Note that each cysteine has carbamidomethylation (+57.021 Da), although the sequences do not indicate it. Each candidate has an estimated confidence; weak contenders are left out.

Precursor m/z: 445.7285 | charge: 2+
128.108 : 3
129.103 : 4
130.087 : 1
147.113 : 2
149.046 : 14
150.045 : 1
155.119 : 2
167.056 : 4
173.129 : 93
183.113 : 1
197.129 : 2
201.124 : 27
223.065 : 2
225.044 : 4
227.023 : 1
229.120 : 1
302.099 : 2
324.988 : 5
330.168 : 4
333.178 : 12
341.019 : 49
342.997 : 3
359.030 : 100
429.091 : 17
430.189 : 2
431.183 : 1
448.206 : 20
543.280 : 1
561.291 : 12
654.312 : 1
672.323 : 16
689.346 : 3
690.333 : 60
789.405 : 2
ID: TVEIN[Deamidated]GEK, 99%
Modifications: deamidation on N5
Chemical formula: C37H63N9O16
Precursor mass error: +3.6 ppm
Share of listed intensity explained: 55%
Bond coverage: 6 of 7
Precursor neutral mass: 889.442 Da
Peak identities:
y1-H2O 129.103
y1-NH3 130.087
y1 147.113
a2 173.129
b2-H2O 183.113
b2 201.124
internal VE 229.120
internal N[Deamidated]GE 302.099
b3 330.168
y3 333.178
y4-NH3 431.183
y4 448.206
y5-H2O 543.280
y5 561.291
y6-H2O 672.323
y6 690.333
y7 789.405

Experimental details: The specimen is from Homo sapiens. Protease used: trypsin. Fragmented using HCD.